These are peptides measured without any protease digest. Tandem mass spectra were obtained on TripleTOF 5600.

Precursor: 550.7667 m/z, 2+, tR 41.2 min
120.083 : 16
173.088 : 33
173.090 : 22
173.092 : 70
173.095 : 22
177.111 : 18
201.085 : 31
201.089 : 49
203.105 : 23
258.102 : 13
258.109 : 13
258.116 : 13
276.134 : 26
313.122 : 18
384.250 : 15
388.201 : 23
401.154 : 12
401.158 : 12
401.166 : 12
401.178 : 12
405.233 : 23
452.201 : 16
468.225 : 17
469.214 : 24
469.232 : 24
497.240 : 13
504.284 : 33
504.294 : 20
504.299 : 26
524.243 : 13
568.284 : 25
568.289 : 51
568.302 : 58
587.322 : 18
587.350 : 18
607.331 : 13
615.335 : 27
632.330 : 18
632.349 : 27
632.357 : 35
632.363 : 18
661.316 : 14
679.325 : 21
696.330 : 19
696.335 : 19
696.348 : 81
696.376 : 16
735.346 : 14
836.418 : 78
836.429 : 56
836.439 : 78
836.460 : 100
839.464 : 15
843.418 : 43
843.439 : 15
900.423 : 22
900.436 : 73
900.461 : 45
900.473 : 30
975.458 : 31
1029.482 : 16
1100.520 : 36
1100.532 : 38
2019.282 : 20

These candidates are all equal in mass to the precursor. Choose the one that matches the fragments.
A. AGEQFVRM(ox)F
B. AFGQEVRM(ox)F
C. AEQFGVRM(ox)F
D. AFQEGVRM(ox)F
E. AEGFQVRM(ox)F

E

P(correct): 0.99
Assignments:
| m/z | ion |
|---|---|
| 696.348 | y5 |
| 836.439 | y7-CH4SO |
| 900.436 | y7 |
| 173.092 | a2 |
| 568.289 | y4 |
| 843.418 | y6 |
| 1100.520 | p |
| 201.085 | b2 |
| 632.349 | y5-CH4SO |
| 276.134 | y4-NH3++ |
| 469.214 | y3 |
| 679.325 | y5-NH3 |
| 504.294 | y4-CH4SO |
| 313.122 | y2 |
| 468.225 | b8++ |
| 120.083 | imm. F |
| 452.201 | y3-NH3 |
| 1029.482 | y8 |
| 258.109 | b3 |